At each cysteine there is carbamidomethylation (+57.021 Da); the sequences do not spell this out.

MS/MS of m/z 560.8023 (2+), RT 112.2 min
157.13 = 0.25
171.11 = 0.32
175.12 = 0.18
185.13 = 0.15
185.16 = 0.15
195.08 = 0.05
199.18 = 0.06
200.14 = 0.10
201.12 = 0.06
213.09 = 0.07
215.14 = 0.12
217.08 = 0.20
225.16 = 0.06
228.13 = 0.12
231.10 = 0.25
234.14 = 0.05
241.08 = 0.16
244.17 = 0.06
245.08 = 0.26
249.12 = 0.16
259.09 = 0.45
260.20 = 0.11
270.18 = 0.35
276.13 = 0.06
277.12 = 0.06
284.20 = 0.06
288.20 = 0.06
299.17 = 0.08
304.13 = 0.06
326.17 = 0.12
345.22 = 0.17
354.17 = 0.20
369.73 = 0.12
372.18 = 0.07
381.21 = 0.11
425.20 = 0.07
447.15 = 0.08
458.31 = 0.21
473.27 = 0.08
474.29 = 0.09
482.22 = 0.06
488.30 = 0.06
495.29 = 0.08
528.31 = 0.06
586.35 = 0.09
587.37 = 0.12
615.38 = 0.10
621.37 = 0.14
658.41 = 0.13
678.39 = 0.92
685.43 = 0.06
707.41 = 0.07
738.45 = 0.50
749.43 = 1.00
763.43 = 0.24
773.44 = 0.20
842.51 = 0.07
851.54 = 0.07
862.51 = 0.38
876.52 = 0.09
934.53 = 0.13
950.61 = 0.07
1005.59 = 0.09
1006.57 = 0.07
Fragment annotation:
175.12  y1
288.20  y2
345.22  y3
458.31  y4
621.37  y5
678.39  y6
749.43  y7
862.51  y8
259.09  b2
372.18  b3
241.08  b2-H2O
354.17  b3-H2O
425.20  b4-H2O
482.22  b5-H2O
231.10  a2
157.13  int IA-CO
171.11  int LG
185.13  int IA
284.20  int LGL
Suggested sequence: EEIAGYLGLR
Conf.: firm
Alternatives: none
Modified residues: none | Elemental formula: C50H81N13O16 | Precursor mass error: -2.1 ppm | Bonds covered: 8 of 9 | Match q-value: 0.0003 | Protein's organism: Aquifex aeolicus

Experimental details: Taxon: Aquifex aeolicus. Recorded for this sample: strain: VF5; material: cells; medium: SME mineral medium with thiosulfate under H2/CO2; time: late exponential phase; extract: total protein extract (5% SDS), S-Trap digestion. Cleaved with trypsin. Data were collected with HCD fragmentation on Q Exactive.